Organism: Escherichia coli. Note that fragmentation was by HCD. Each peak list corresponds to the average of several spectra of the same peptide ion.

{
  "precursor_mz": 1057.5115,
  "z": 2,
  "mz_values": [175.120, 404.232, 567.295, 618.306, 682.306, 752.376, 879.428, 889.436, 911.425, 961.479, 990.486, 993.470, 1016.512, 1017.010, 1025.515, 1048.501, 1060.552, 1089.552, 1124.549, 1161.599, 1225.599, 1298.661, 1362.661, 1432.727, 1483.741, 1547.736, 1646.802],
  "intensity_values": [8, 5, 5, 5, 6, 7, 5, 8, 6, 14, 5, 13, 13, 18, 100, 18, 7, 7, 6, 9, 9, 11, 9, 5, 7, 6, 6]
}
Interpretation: KFQYGQHTVTLETGM(ox)MAR
Confidence in the match: 55%
Lower-ranked matches: KFQYGQHTVTLETGMM(ox)AR - 45%
The fragments leave the site open.
Protein: Polyribonucleotide nucleotidyltransferase (pnp, P05055)
Residues: 8-25
Species: Escherichia coli
Labelled peaks, taking the likeliest candidate: 175.12 [y1 +R], 682.31 [y6], 1124.55 [y10], 1225.60 [y11 +T], 1362.66 [y12 +H], 1547.74 [y14 +GQ], 993.47 [y17++ +FQY], 404.23 [b3 +KFQ], 567.30 [b4 +Y], 752.38 [b6 +GQ], 889.44 [b7 +H], 990.49 [b8 +T], 1089.55 [b9 +V], 1432.73 [b12 +TLE], 618.31 [y6-CH4SO], 961.48 [y9-CH4SO], 1060.55 [y10-CH4SO], 1161.60 [y11-CH4SO], 1298.66 [y12-CH4SO], 1483.74 [y14-CH4SO], 1646.80 [y15-CH4SO], 911.43 [y16-NH3++], 1025.52 [precursor-CH4SO++]